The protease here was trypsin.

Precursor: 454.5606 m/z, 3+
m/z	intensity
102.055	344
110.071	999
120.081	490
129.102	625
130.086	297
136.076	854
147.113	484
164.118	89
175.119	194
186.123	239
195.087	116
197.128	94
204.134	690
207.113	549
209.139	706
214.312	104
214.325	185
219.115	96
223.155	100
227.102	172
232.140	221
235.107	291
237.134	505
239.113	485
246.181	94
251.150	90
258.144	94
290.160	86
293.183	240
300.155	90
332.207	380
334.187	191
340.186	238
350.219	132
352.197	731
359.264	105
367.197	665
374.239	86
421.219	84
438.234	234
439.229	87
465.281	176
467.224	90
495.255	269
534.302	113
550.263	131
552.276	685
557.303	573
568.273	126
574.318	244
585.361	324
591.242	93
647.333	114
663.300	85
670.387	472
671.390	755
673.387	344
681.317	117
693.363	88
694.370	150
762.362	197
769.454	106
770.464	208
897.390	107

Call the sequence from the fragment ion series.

Precursor record: m/z 454.5606 | charge 3+ | neutral mass 1360.660 Da.

y ions read from the C-terminal end; the starting point is water plus a proton (19.018):
y1 147.113: +128.095 = K
y2 204.134: +57.021 = G
y3 367.197: +163.063 = Y
y4 438.234: +71.037 = A
y5 495.255: +57.021 = G
y6 552.276: +57.021 = G
y7 681.317: +129.041 = E
y9 897.390: +216.073 = a gap (could be D + T, or E + S, in either order)
Beyond the last y ion, up to the whole peptide (MH+): 464.28 = residues left unassigned

For the b series, read from the N-terminus and start from a proton (1.007):
b? 352.197: +351.190 = residues left unassigned
b? 465.281: +113.084 = L/I

Combined: <351.190>L<216.073>EGGAYGK. These steps give only the mass of each gap. Leu and Ile weigh the same, so both are written L.

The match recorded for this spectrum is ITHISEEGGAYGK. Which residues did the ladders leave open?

351.190 = ITH (calculated 351.191)
216.073 = SE (calculated 216.075)
Peptide mass: 1360.662 Da (calculated).

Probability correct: 99%
Peak identities:
Imm-H 110.071
Imm-Y 136.076
b3 352.197
y2 204.134
y6 552.276
y3 367.197
y1-H2O 129.102
y1 147.113
Imm-E 102.055
y1-NH3 130.086
y5 495.255
y2-H2O 186.123
y4 438.234
b3-H2O 334.187
b4 465.281
y7 681.317
b5-H2O 534.302
y9 897.390
b2-H2O 197.128
internal HISE 467.224
internal THIS 439.229